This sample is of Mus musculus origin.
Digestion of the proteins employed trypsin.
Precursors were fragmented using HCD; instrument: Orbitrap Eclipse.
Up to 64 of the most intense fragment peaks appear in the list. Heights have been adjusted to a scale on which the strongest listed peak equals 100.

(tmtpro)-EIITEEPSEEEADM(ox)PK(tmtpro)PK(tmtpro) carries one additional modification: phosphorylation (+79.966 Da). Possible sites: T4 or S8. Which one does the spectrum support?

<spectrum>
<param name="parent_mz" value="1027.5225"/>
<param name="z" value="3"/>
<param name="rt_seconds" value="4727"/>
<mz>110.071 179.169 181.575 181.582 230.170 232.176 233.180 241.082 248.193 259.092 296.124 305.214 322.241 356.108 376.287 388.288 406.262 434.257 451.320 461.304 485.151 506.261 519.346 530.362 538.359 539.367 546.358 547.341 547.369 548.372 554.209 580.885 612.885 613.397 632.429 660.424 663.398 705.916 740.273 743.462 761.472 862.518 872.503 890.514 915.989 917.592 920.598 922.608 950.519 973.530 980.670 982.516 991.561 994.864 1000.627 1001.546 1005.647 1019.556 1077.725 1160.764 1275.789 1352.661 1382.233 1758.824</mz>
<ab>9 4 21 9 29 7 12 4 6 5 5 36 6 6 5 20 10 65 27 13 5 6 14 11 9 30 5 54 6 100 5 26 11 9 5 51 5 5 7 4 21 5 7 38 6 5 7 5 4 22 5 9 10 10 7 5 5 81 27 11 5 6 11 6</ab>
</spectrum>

S8 fits b4 at 761.472, b5 at 890.514 and b6 at 1019.556; the alternative, T4, fails to. The residue carrying it is S8: (tmtpro)-EIITEEPS(ph)EEEADM(ox)PK(tmtpro)PK(tmtpro).

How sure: very high, 99%
Matched peaks: y1 (451.320), y2 (548.372), y3 (980.670), y4 (1077.725), y4^2+ (539.367), y5^2+ (612.885), y7^2+ (705.916), b1 (434.257), b2 (547.341), b3 (660.424), b4 (761.472), b5 (890.514), b6 (1019.556), y2-H2O (530.362), y5-CH4SO (1160.764), y5-CH4SO^2+ (580.885), y6-CH4SO (1275.789), y12-H3PO4^2+ (982.516), b4-H2O (743.462), b5-H2O (872.503), b6-H2O (1001.546), b13-H3PO4 (1758.824), a1 (406.262), a2 (519.346), a3 (632.429), a5 (862.518), a6 (991.561), p-H3PO4^3+ (994.864), internal EE-H2O (241.082), internal EE (259.092), intact tag (305.214)